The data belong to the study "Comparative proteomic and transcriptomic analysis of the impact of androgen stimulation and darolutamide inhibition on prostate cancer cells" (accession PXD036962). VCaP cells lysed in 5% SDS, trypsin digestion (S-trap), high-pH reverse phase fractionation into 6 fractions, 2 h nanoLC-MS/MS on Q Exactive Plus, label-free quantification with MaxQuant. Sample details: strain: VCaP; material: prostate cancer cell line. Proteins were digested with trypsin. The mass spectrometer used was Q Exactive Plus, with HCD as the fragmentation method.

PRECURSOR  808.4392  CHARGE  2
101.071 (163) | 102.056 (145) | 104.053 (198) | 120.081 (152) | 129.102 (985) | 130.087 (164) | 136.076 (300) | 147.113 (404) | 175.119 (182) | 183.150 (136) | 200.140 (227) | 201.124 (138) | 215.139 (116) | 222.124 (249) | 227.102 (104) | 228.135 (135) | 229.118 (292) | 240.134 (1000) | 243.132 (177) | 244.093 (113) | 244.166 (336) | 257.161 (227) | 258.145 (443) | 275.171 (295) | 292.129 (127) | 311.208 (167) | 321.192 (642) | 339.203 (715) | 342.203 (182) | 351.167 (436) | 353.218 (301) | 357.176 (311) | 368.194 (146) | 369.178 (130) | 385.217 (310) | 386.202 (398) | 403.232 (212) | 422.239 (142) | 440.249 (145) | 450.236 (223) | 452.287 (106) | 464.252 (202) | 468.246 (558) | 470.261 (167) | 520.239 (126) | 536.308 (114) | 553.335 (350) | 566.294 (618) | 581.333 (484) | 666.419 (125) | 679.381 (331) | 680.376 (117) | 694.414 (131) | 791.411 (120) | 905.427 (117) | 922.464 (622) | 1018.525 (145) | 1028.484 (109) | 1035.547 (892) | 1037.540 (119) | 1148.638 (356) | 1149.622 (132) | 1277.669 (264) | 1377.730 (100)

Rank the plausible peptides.
(-17.03)-QKVEILNELYQQK
Estimated confidence: confident
Could also be: none

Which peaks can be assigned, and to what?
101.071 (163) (imm Q) | 102.056 (145) (imm E) | 104.053 (198) (unknown) | 120.081 (152) (unknown) | 129.102 (985) (y(1)-H2O) | 130.087 (164) (y(1)-NH3) | 136.076 (300) (imm Y) | 147.113 (404) (y(1)) | 175.119 (182) (unknown) | 183.150 (136) (unknown) | 200.140 (227) (int LN-CO) | 201.124 (138) (int VE-CO) | 215.139 (116) (int EI-CO) | 222.124 (249) (b(2)-H2O) | 227.102 (104) (unknown) | 228.135 (135) (int LN) | 229.118 (292) (int VE) | 240.134 (1000) (b(2)) | 243.132 (177) (int EI) | 244.093 (113) (int NE) | 244.166 (336) (unknown) | 257.161 (227) (y(2)-H2O) | 258.145 (443) (y(2)-NH3) | 275.171 (295) (y(2)) | 292.129 (127) (int YQ) | 311.208 (167) (a(3)) | 321.192 (642) (b(3)-H2O) | 339.203 (715) (b(3)) | 342.203 (182) (int VEI) | 351.167 (436) (unknown) | 353.218 (301) (unknown) | 357.176 (311) (int LNE) | 368.194 (146) (unknown) | 369.178 (130) (unknown) | 385.217 (310) (y(3)-H2O) | 386.202 (398) (y(3)-NH3) | 403.232 (212) (y(3)) | 422.239 (142) (unknown) | 440.249 (145) (a(4)) | 450.236 (223) (b(4)-H2O) | 452.287 (106) (unknown) | 464.252 (202) (unknown) | 468.246 (558) (b(4)) | 470.261 (167) (int EILN) | 520.239 (126) (int NELY) | 536.308 (114) (unknown) | 553.335 (350) (a(5)) | 566.294 (618) (y(4)) | 581.333 (484) (b(5)) | 666.419 (125) (a(6)) | 679.381 (331) (y(5)) | 680.376 (117) (unknown) | 694.414 (131) (b(6)) | 791.411 (120) (unknown) | 905.427 (117) (unknown) | 922.464 (622) (y(7)) | 1018.525 (145) (y(8)-NH3) | 1028.484 (109) (unknown) | 1035.547 (892) (y(8)) | 1037.540 (119) (unknown) | 1148.638 (356) (y(9)) | 1149.622 (132) (unknown) | 1277.669 (264) (y(10)) | 1377.730 (100) (unknown)

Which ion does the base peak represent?
The peak at m/z 240.134 is assigned to b(2), which represents the first 2 residues (QK), charge 1+.